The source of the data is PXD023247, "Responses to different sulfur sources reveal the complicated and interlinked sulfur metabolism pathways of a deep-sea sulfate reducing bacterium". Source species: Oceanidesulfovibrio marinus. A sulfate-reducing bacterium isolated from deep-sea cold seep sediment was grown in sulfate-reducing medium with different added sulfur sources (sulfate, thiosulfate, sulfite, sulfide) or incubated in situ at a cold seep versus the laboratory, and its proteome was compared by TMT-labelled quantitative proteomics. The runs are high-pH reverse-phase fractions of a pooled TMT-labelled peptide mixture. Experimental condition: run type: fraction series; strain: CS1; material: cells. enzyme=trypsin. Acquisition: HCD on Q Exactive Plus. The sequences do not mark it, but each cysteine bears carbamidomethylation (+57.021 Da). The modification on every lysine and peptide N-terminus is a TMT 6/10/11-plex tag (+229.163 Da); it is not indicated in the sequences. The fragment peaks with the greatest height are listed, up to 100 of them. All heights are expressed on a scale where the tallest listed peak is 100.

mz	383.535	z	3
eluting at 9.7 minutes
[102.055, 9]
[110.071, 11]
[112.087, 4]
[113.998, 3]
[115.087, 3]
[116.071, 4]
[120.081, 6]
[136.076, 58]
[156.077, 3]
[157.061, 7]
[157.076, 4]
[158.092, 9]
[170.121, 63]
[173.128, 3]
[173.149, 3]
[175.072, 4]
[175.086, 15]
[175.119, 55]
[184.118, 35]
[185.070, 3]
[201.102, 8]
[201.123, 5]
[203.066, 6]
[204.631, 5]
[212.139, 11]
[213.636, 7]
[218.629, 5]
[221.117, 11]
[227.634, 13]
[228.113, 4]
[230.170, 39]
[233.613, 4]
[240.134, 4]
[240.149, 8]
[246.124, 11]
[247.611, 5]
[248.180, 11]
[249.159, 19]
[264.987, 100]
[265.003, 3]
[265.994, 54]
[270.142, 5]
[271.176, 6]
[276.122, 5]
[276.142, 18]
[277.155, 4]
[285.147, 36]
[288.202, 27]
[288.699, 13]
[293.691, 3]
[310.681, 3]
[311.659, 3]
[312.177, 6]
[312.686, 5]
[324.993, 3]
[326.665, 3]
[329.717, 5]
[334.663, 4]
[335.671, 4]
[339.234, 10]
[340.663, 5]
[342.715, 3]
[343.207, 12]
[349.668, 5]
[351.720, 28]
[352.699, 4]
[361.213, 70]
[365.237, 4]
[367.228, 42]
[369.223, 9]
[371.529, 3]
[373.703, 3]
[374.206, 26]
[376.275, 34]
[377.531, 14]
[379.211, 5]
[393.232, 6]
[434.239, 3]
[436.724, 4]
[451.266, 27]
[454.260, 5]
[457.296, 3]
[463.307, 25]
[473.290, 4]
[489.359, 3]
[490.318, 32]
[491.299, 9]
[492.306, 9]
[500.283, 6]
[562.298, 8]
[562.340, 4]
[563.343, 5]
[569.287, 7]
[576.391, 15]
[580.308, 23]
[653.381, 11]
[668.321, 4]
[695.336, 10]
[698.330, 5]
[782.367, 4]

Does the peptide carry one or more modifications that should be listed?
No modification to report.

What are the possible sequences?
HSDEYLR
Posterior probability: 99%

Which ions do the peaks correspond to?
y1 = 175.119; y2 = 288.202; y3 = 451.266; y4 = 580.308; y5 = 695.336; y6 = 782.367; b1 = 367.228; b1 2+ = 184.118; b2 = 454.260; b2 2+ = 227.634; b3 = 569.287; b3 2+ = 285.147; b4 = 698.330; b4 2+ = 349.668; y1-NH3 = 158.092; y2-NH3 = 271.176; y3-NH3 = 434.239; y4-H2O = 562.298; b2-H2O 2+ = 218.629; b3-H2O 2+ = 276.142; b4-H2O 2+ = 340.663; a1 = 339.234; precursor-H2O 3+ = 377.531; E immonium = 102.055; H immonium = 110.071; R-NH3 immonium = 112.087; Y immonium = 136.076; intact tag = 230.170

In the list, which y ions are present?
y1, y2, y3, y4, y5 and y6.